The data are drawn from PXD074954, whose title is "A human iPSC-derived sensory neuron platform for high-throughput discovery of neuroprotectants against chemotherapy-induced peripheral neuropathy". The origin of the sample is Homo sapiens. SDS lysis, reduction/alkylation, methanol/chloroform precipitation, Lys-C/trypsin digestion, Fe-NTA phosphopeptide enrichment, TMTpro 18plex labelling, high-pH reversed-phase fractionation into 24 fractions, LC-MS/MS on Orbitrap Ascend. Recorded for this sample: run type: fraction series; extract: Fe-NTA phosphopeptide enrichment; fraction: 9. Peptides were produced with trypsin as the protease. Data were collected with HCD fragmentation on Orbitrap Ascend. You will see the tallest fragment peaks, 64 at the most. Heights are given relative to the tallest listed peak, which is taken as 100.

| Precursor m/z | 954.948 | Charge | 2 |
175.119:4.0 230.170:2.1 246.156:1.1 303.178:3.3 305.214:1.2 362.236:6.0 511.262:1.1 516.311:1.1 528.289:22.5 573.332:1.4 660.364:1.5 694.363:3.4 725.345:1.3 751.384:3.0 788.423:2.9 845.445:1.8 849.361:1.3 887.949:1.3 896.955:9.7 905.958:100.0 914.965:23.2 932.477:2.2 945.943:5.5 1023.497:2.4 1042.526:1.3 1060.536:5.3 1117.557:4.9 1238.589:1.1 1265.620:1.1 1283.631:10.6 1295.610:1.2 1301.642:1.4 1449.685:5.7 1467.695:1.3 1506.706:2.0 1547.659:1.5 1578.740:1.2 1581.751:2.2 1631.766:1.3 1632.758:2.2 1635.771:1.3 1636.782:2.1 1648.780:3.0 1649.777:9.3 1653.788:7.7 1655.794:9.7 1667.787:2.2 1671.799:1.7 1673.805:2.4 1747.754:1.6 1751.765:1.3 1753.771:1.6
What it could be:
1. [TMTpro]-GPGGSQGSQGPS[Phospho]PQGAR - confident, 99%
Elemental formula: C68[13C]7H123N24[15N]2O30P
Intensity explained: 68%
Cleavages seen: 13 of 16
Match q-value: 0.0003
Taxon: Homo sapiens
Measured neutral mass: 1907.881 Da
Assignments: 175.119 (y1) | 246.156 (y2) | 303.178 (y3) | 305.214 (intact tag) | 362.236 (b1) | 511.262 (y5-17) | 516.311 (b3) | 528.289 (y5) | 573.332 (b4) | 660.364 (b5) | 694.363 (y7-98) | 725.345 (y16-98^2) | 751.384 (y8-98) | 788.423 (b6) | 845.445 (b7) | 849.361 (y8) | 905.958 (precursor-98^2) | 932.477 (b8) | 945.943 (precursor-18^2) | 1023.497 (y11-98) | 1042.526 (b9-18) | 1060.536 (b9) | 1117.557 (b10) | 1238.589 (y13-98) | 1283.631 (b12-98) | 1295.610 (y14-98) | 1449.685 (y16-98) | 1547.659 (y16)